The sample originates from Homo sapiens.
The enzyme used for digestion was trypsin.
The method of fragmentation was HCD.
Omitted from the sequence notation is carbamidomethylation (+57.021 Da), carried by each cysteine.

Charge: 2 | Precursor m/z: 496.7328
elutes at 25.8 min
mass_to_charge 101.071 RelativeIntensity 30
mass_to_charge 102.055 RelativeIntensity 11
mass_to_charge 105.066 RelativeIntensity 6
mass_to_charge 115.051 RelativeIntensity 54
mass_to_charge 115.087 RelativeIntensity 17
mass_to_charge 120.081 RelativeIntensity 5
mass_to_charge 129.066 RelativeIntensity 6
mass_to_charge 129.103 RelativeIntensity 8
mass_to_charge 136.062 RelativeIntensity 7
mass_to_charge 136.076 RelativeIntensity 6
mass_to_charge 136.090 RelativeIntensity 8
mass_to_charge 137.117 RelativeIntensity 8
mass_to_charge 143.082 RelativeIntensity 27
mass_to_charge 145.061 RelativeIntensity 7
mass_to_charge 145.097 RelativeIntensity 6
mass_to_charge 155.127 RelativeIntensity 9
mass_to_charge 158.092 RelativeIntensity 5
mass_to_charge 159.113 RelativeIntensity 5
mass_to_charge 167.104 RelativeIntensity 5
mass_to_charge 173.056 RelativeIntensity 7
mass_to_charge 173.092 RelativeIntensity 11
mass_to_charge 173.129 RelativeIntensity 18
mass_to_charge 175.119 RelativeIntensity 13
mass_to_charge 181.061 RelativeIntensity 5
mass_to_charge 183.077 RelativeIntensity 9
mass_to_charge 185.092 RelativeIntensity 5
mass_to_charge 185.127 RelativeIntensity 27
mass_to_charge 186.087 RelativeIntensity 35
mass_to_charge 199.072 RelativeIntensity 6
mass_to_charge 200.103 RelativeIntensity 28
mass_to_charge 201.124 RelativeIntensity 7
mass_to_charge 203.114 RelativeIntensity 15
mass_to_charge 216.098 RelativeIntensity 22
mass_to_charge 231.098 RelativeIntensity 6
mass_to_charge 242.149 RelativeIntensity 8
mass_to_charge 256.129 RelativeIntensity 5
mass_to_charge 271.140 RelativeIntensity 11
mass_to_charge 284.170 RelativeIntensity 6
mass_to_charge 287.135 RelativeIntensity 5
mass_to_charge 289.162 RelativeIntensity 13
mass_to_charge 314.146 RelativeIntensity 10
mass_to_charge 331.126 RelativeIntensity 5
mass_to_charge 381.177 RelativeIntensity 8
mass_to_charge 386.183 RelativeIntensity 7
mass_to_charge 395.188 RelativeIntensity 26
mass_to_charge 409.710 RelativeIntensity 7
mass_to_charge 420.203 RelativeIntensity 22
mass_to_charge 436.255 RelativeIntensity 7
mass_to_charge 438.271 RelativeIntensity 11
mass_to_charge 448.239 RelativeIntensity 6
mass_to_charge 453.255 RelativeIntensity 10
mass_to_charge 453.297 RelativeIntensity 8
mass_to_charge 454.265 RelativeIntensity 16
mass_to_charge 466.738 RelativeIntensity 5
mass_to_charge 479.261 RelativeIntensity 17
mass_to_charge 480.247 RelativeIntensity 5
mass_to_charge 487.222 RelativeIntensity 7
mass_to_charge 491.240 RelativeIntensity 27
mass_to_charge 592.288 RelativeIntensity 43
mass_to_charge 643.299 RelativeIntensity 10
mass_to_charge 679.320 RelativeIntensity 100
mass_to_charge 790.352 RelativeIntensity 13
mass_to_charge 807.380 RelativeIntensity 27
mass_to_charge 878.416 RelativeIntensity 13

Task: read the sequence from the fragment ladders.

Precursor m/z 496.7328, charge 2+, neutral mass 991.451 Da.

The y series goes from the C-terminus, and its starting value is water plus a proton (19.018):
y1 175.119: +156.101 = R
y2 289.162: +114.043 = N
y3 420.203: +131.041 = M
y4 491.240: +71.037 = A
y5 592.288: +101.048 = T
y6 679.320: +87.032 = S
y7 807.380: +128.060 = Q
y8 878.416: +71.036 = A
Step from the last y ion to MH+: 114.04 = a gap consistent with N, or G + G

b ladder from the N-terminus, baseline proton = 1.007:
b? 115.051: +114.044 = a gap consistent with N, or G + G
b? 186.087: +71.036 = A
b? 314.146: +128.059 = Q

Sequence with mass gaps: {114.044}AQSTAMNR.

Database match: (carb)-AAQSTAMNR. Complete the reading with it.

114.044: (carb)-A, 114.043 by calculation
The peptide's calculated mass is 991.451 Da.

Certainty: 0.99
Ions assigned: 101.071 -> immonium Q; 115.051 -> b1; 145.097 -> internal TA-28; 158.092 -> a2; 173.092 -> internal TA; 175.119 -> y1; 186.087 -> b2; 200.103 -> internal AQ; 216.098 -> internal QS; 287.135 -> internal AQS; 289.162 -> y2; 314.146 -> b3; 395.188 -> y7-18^2+; 420.203 -> y3; 491.240 -> y4; 592.288 -> y5; 679.320 -> y6; 790.352 -> y7-17; 807.380 -> y7; 878.416 -> y8